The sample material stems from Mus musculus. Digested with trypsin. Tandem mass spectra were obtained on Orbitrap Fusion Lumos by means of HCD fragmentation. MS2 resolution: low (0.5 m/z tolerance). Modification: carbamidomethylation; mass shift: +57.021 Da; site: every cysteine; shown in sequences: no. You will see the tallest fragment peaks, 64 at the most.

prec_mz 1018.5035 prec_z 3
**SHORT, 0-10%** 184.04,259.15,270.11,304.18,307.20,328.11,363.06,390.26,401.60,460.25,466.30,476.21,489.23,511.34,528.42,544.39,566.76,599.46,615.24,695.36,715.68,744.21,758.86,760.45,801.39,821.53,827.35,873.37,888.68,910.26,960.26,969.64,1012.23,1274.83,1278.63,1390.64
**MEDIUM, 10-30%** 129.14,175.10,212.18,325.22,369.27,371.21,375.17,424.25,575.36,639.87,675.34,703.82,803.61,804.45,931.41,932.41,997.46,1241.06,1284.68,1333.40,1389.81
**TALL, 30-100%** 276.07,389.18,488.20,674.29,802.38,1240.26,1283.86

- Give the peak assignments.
  y(1) +R: 175.10
y(2) +E: 304.18
y(3) +A: 375.17
y(4) +T: 476.21
y(6) +PT: 674.29
y(7) +K: 802.38
y(8) +E: 931.41
y(8)^2: 466.30
y(10)^2 +SL: 566.76
y(11) +F: 1278.63
y(11)^2: 639.87
y(12)^2 +Q: 703.82
y(13)^2 +L: 760.45
y(18)^2: 1012.23
y(22)^2: 1240.26
y(22)^3: 827.35
y(23)^2 +S: 1283.86
y(24)^2 +V: 1333.40
y(25)^2 +L: 1389.81
y(26)^3 +K: 969.64
b(2) +M(+15.99)K: 276.07
b(3) +L: 389.18
b(4) +V: 488.20
b(5) +S: 575.36
b(7) +PE: 801.39
b(2)-NH3: 259.15
b(3)-H2O: 371.21
b(14)-H2O^2: 758.86
a(4): 460.25
b(3) 13C: 390.26
b(4) 13C: 489.23
y(6) 13C: 675.34
y(8) 13C: 932.41

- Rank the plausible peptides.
  M(+15.99)KLVSPETEASEESLQFSLEKPTTAER
Estimated confidence: confident, 99%